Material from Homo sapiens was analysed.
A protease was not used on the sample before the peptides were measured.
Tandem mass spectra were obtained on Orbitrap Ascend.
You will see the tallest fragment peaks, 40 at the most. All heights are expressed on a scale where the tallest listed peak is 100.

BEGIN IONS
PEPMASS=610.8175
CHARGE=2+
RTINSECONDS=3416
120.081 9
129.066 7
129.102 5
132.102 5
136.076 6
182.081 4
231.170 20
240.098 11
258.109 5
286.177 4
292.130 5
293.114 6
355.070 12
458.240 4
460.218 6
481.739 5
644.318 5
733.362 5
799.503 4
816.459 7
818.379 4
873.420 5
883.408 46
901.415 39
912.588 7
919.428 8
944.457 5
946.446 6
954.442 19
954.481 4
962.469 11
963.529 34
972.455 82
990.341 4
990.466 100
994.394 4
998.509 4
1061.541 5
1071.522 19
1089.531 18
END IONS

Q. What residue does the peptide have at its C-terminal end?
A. Leucine or isoleucine (L/I).

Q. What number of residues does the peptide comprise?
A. 10 residues long.

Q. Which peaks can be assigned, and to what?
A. {"y1": 132.102, "y2": 231.170, "y7": 816.459, "y8": 963.529, "b2": 258.109, "b6": 818.379, "b7": 919.428, "b7^2": 460.218, "b8": 990.466, "b9": 1089.531, "b2-H2O": 240.098, "b7-H2O": 901.415, "b8-H2O": 972.455, "b9-H2O": 1071.522, "a8": 962.469, "a9": 1061.541, "immonium F": 120.081}

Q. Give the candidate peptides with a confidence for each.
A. EQFERQTAVL (prob. 99%)

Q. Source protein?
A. Keratin, type I cytoskeletal 20 (KRT20, P35900), residues 259 to 268.

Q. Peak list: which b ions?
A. b2, b6, b7, b8 and b9.

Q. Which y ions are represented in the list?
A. y1, y2, y7 and y8.

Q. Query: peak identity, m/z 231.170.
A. m/z 231.170 corresponds to y2, i.e. the last 2 residues (VL), charge 1+.